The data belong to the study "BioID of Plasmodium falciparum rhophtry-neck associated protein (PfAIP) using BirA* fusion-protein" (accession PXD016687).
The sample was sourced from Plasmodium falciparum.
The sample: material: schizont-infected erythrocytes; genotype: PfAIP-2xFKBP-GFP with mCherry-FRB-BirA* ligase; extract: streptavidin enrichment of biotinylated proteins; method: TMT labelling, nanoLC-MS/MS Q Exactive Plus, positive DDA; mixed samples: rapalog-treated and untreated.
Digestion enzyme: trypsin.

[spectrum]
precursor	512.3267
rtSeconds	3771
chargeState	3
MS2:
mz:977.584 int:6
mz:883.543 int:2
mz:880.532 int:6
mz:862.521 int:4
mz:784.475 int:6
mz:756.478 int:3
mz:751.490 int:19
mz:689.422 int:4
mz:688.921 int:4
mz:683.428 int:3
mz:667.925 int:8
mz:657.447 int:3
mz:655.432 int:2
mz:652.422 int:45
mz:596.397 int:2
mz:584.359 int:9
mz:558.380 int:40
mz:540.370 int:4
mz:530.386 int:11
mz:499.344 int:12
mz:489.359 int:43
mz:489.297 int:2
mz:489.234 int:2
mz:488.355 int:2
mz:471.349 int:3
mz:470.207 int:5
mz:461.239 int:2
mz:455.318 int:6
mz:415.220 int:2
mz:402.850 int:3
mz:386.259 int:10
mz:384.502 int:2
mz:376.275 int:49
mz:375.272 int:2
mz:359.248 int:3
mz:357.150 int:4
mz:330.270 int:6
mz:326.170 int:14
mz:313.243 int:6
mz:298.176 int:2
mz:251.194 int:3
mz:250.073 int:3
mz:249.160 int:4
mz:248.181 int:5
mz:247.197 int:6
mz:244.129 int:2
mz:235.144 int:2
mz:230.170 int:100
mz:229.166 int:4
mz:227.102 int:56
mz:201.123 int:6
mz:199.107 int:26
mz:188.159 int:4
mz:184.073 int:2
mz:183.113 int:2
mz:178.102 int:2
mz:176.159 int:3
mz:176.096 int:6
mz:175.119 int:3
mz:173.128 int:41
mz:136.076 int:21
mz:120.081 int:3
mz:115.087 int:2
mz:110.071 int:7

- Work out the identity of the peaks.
  136.076 Y immonium, 173.128 a2+, 183.113 b2-H2O+, 199.107 PE-CO internal, 201.123 b2+, 227.102 PE internal, 230.170 whole tag, 326.170 PEV internal, 359.248 y1-NH3+, 376.275 y1+, 455.318 K[+229.1629]P internal, 471.349 y2-H2O+, 489.234 PEVY internal, 489.297 y6++, 489.359 y2+, 530.386 a3+, 540.370 b3-H2O+, 558.380 b3+, 584.359 K[+229.1629]PE internal, 652.422 y3+, 655.432 b4+, 667.925 y7++, 683.428 K[+229.1629]PEV internal, 751.490 y4+, 756.478 a5+, 784.475 b5+, 862.521 y5-H2O+, 880.532 y5+, 883.543 b6+, 977.584 y6+

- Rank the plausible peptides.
  SIK[+229.1629]PEVYLK[+229.1629]
Confidence: very high
Also possible: none found

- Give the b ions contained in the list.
  b2, b3, b4, b5 and b6.

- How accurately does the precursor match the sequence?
  Theoretical m/z 512.3251; mass error +3.0 ppm.